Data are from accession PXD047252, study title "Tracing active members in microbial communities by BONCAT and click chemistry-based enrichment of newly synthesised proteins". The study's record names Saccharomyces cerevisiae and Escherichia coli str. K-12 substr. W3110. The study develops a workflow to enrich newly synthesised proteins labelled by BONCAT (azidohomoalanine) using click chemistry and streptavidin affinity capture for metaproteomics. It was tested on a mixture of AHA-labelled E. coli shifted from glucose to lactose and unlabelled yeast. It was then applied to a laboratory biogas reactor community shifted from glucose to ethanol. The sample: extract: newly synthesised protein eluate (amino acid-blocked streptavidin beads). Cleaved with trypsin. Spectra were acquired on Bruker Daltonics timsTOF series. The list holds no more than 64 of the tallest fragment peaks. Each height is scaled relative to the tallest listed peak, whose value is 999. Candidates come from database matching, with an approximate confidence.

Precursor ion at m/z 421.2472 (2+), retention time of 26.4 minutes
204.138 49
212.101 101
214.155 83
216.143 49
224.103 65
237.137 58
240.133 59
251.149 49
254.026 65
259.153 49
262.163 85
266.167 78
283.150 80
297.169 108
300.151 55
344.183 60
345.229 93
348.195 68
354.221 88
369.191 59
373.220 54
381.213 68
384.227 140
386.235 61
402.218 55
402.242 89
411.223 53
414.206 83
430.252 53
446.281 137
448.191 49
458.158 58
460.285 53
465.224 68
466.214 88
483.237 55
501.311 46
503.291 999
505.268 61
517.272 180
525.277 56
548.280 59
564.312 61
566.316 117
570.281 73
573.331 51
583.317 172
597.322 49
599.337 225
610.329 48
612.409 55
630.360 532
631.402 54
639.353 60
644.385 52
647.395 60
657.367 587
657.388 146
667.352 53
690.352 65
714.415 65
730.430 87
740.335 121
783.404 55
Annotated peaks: 503.291 (y(5)) | 657.367 (y(7)) | 583.317 (y(6)-17) | 446.281 (y(4)) | 212.101 (internal GPG) | 214.155 (a(3)) | 639.353 (y(7)-18)
Putative IDs:
  ALGPGGLTR, probability 0.55